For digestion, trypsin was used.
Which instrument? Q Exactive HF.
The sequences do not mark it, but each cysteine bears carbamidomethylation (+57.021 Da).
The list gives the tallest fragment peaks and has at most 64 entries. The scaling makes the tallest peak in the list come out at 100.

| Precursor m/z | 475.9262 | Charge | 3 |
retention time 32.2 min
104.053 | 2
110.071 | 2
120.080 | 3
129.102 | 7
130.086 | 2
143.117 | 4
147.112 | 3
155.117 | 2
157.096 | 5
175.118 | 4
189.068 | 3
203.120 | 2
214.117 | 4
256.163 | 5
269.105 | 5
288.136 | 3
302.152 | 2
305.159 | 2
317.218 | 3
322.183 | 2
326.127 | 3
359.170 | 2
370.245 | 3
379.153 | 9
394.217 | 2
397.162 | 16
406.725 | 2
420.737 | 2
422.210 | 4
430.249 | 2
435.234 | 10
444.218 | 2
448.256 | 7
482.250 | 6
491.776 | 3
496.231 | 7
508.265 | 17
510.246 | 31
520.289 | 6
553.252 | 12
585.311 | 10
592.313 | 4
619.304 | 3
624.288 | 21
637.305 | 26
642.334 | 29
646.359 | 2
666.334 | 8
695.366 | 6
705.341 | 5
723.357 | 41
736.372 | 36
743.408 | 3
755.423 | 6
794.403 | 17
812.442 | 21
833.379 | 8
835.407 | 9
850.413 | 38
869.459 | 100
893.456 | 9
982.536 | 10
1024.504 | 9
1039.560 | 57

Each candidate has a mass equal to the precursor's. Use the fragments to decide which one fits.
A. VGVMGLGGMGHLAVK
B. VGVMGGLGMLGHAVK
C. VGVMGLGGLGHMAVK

It's C: VGVMGLGGLGHMAVK. How many b and y ions does each candidate match? 13 for A, 11 for B and 16 for C.

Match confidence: very high
Fragment assignments: {"104.053": "imm. M", "110.071": "imm. H", "129.102": "a_2", "130.086": "y_1-NH3", "147.112": "y_1", "157.096": "b_2", "189.068": "int MG", "256.163": "b_3", "269.105": "int HM", "288.136": "int GVM", "302.152": "int MGL", "317.218": "y_3", "326.127": "int GHM", "359.170": "int MGLG", "397.162": "int GHMA", "406.725": "y_8^2+", "430.249": "y_4-H2O", "435.234": "y_9^2+", "444.218": "b_5", "448.256": "y_4", "491.776": "y_10^2+", "520.289": "y_11^2+", "585.311": "y_5", "642.334": "y_6", "755.423": "y_7", "812.442": "y_8", "869.459": "y_9", "982.536": "y_10", "1039.560": "y_11"}